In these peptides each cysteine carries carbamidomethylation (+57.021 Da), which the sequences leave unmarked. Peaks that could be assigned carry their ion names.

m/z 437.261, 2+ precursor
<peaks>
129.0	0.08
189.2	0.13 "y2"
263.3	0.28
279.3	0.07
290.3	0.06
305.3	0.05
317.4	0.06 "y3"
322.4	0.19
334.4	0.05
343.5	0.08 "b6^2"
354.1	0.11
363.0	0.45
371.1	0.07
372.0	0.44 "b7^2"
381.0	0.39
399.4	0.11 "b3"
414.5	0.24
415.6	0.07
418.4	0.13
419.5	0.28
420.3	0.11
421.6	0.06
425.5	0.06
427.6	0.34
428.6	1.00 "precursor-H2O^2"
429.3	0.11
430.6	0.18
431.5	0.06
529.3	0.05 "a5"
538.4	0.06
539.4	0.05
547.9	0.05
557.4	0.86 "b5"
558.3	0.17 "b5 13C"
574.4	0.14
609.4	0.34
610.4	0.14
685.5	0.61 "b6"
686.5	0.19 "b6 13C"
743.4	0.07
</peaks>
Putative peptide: RLESAKGL, probability 95%
PTMs: none
Chemical formula: C37H68N12O12
Monoisotopic mass: 872.5080 Da
Matched intensity: 46%
Bond coverage: 4 of 7
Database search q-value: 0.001
From protein: Netrin-G2 (NTNG2, Q96CW9)
Organism: Homo sapiens
Precursor neutral mass: 872.507 Da
Order not fixed by the main ion series: R1-E3, S4-A5

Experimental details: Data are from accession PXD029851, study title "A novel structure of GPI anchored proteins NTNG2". Species sampled: Homo sapiens. Sample conditions: strain: Expi293F; material: purified protein from PI-PLC-released cell supernatant; genotype: transient expression of HA-NTNG2; extract: HA affinity purification, in-gel chymotrypsin digest. Enzyme used for proteolysis: chymotrypsin. The spectra were recorded on LTQ Orbitrap Velos. MS2 resolution: low (0.5 m/z tolerance).